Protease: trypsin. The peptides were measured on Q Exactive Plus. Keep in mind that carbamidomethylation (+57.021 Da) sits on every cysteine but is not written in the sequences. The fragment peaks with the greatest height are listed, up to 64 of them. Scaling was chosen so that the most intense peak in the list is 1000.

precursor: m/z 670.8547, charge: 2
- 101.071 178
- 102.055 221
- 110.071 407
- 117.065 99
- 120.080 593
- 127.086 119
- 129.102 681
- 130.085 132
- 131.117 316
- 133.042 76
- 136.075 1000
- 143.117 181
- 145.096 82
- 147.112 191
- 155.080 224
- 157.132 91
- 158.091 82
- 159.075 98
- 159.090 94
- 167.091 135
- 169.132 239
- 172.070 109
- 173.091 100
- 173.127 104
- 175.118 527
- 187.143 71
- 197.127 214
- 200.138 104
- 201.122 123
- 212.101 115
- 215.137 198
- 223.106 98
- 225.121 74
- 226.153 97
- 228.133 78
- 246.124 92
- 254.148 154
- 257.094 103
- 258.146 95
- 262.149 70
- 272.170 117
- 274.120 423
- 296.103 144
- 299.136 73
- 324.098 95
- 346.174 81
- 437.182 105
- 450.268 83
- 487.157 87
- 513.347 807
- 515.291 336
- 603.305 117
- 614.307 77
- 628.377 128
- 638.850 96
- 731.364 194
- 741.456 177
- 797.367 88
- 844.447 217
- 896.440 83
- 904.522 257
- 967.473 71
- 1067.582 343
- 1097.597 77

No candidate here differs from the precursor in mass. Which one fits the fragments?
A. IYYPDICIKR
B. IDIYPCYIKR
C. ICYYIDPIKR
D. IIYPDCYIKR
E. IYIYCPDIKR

Best fit: C
Looking at matched b and y ions, we get 2 for A, 2 for B, 9 for C, 2 for D and 3 for E.

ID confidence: confident, 99%
Interpreted peaks:
175.12	y1
513.35	y4
628.38	y5
741.46	y6
904.52	y7
1067.58	y8
614.31	y9++
274.12	b2
437.18	b3
158.09	y1-NH3
246.12	a2
133.04	imm C(cam)
136.08	imm Y